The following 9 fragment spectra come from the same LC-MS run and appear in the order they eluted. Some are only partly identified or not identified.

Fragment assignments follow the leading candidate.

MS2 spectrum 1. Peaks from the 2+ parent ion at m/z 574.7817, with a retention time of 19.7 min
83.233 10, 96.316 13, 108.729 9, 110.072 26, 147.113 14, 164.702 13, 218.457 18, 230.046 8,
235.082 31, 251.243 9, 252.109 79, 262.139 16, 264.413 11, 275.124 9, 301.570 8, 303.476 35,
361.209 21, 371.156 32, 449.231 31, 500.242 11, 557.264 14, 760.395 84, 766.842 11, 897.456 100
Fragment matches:
ion	m/z
y7	760.395
y8	897.456
y8++	449.231
b2	252.109
b2-NH3	235.082
b3-H2O	371.156
internal HH	275.124
Imm-H	110.072
Peptide candidates:
* NHHGESIAQR, possible, 60%

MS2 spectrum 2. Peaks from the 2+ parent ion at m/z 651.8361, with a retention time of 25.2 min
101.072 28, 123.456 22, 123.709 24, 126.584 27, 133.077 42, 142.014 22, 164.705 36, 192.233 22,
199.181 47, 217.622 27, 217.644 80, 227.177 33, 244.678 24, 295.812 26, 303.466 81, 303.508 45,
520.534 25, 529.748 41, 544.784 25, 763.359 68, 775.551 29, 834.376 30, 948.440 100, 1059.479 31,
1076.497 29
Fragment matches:
ion	m/z
y7	763.359
y9	948.440
y10	1076.497
b2	227.177
y10-NH3	1059.479
y10-H2O++	529.748
a2	199.181
Imm-Q	101.072
Peptide candidates:
* ILQNAGNDTQTK, probable, 90%
Calculated monoisotopic mass: 1301.6575 Da | Source protein: Protein elav (elav, P16914) | Residues: 279-290

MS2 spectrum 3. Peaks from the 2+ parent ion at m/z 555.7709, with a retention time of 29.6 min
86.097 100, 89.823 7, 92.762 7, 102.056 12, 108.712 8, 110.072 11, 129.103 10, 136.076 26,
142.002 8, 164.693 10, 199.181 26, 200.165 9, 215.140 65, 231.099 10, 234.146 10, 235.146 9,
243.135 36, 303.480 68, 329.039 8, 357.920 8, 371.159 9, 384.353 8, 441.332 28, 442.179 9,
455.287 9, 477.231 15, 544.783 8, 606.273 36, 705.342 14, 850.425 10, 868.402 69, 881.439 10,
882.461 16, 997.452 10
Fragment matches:
ion	m/z
y2	234.146
y4	477.231
y5	606.273
y6	705.342
y7	868.402
y8	997.452
b2	243.135
y1-H2O	129.103
a2	215.140
Imm-L/I	86.097
Imm-E	102.056
Imm-Y	136.076
Peptide candidates:
* LEYVENESK, confident, 99%
Calculated monoisotopic mass: 1109.5241 Da | Source protein: Eukaryotic translation initiation factor 4G1, isoform B (eIF4G1, A8DZ29) | Residues: 1744-1752

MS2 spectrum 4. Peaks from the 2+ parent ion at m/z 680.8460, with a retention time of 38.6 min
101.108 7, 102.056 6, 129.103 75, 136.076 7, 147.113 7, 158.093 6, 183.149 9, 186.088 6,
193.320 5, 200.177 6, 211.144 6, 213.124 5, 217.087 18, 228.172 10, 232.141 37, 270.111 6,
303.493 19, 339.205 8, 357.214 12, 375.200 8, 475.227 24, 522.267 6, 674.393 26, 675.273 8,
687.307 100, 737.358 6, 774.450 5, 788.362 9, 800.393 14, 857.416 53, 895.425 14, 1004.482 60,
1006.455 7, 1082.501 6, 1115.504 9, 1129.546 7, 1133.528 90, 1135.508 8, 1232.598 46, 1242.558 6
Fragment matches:
ion	m/z
y2	232.141
y4	475.227
y6	687.307
y7	800.393
y8	857.416
y9	1004.482
y10	1133.528
y11	1232.598
b2	228.172
b3	357.214
b6	674.393
b10	1129.546
y1-NH3	158.093
b2-NH3	211.144
b3-H2O	339.205
a1	101.108
a2	200.177
Imm-E	102.056
Peptide candidates:
* KVEFGLPDQDGR, confident, 99%
Calculated monoisotopic mass: 1359.6783 Da | Source protein: 26S proteasome regulatory subunit 7 (Rpt1, Q7KMQ0) | Residues: 340-351

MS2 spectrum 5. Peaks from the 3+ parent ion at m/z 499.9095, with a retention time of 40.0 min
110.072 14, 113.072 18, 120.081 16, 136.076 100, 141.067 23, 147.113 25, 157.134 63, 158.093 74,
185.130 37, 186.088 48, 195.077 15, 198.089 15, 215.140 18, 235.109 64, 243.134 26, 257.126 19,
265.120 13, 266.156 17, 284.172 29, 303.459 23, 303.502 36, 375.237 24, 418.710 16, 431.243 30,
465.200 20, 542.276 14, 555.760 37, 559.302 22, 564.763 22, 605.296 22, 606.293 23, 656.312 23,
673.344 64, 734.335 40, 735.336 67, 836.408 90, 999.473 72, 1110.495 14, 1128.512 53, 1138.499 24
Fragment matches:
ion	m/z
y1	147.113
y2	284.172
y3	431.243
y4	559.302
y5	673.344
y6	836.408
y6++	418.710
y7	999.473
y8	1128.512
y8++	564.763
b2	186.088
b3	257.126
y4-NH3	542.276
y5-NH3	656.312
y8-H2O	1110.495
y8-H2O++	555.760
a2	158.093
internal AL-CO	157.134
internal AL	185.130
internal LE-CO	215.140
internal LE	243.134
Imm-H	110.072
Imm-F	120.081
Imm-Y	136.076
Peptide candidates:
* NAALEYYNQFHK, confident, 99%
Calculated monoisotopic mass: 1496.7048 Da | Source protein: AT01533p (Tmem214, Q9VKM7) | Residues: 657-668

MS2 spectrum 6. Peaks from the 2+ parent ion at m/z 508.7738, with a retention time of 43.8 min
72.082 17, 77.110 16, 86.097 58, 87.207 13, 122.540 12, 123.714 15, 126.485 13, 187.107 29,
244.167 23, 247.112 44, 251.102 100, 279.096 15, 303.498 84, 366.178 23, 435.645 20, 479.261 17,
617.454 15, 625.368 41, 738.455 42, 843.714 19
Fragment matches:
ion	m/z
y5	625.368
y6	738.455
b2	279.096
a2	251.102
internal DLH	366.178
internal IDLH	479.261
Imm-L/I	86.097
Peptide candidates:
* DYIDLHIK, probable, 90%
Calculated monoisotopic mass: 1015.5338 Da | Source protein: DNA topoisomerase 2 (Top2, P15348) | Residues: 250-257

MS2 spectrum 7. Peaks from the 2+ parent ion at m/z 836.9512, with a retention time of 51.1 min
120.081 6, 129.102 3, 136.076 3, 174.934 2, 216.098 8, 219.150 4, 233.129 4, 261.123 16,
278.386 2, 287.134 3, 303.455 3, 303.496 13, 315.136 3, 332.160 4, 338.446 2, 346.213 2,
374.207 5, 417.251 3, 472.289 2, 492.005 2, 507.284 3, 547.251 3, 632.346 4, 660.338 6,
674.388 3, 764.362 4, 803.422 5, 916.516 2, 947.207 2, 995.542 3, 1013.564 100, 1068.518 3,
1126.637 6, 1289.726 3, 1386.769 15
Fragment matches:
ion	m/z
y4	472.289
y6	674.388
y7	803.422
y8	916.516
y9	1013.564
y9++	507.284
y10	1126.637
y11	1289.726
y12	1386.769
b2	216.098
b3	287.134
b5	547.251
b6	660.338
y9-H2O	995.542
internal PY-CO	233.129
internal PY	261.123
internal APY	332.160
internal PYI	374.207
Imm-Y	136.076
Peptide candidates:
* TNAPYIPIETTPISR, confident, 99%
Calculated monoisotopic mass: 1671.8832 Da | Source protein: Eukaryotic translation initiation factor 4G1, isoform B (eIF4G1, A8DZ29) | Residues: 549-563

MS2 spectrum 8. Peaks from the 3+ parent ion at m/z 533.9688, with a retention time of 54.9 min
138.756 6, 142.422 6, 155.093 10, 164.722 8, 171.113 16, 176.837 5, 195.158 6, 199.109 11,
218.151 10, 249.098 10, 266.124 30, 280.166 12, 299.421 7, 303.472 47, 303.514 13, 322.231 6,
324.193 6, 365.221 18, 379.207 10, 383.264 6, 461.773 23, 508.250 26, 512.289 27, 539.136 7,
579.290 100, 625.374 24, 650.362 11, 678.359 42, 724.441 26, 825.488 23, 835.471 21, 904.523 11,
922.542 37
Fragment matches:
ion	m/z
y2	218.151
y3	365.221
y4	512.289
y5	625.374
y6	724.441
y7	825.488
y8	922.542
y8++	461.773
b2	266.124
b3	379.207
b4	508.250
b5	579.290
b6	678.359
y8-H2O	904.523
b2-NH3	249.098
a6	650.362
internal AV	171.113
internal PT	199.109
Peptide candidates:
* HQIEAVPTVIFFAK, confident, 99%
Calculated monoisotopic mass: 1598.8821 Da | Source protein: LD40224p (Grx3, Q9VJZ6) | Residues: 69-82

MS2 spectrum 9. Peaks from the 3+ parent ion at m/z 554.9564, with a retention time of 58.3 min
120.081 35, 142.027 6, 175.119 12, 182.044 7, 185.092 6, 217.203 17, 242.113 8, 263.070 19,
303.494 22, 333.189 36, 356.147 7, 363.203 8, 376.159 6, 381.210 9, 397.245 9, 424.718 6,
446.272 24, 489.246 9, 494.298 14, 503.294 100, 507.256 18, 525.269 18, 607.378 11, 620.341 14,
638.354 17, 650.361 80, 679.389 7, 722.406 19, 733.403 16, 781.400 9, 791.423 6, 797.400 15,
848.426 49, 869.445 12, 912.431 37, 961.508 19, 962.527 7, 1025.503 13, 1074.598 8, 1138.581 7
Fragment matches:
ion	m/z
y1	175.119
y3	333.189
y4	446.272
y5	503.294
y6	650.361
y7	797.400
y8	912.431
y9	1025.503
y10	1138.581
b3	242.113
b6	525.269
b7	638.354
y7-CH4SO	733.403
y8-CH4SO	848.426
y9-CH4SO	961.508
y10-CH4SO	1074.598
b6-H2O	507.256
b7-H2O	620.341
internal PS	185.092
internal DM[+15.9949]	263.070
internal PPSV	381.210
internal PSVL	397.245
internal PPSVL	494.298
internal PPSVLI	607.378
Imm-F	120.081
Peptide candidates:
* SGPPSVLIDM[+15.9949]FGISAR, confident, 99%
Calculated monoisotopic mass: 1661.8447 Da | Source protein: transketolase (Tkt, Q9VHN7) | Residues: 599-614

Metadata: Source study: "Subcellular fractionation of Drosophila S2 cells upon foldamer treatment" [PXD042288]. Organism(s): Drosophila melanogaster. Cells were separated with a subcellular protein fractionation kit with an adapted MNase step, then digested by iST with SP3. Peptides were run on nanoLC C18 with a 50-min gradient and DDA on a Q Exactive HF or Orbitrap Exploris 480. Sample details: material: cultured cells; medium: Schneider's Drosophila medium; time: 48 h. Protein digestion was performed with trypsin. MS2 spectra: HCD, acquired on Q Exactive HF.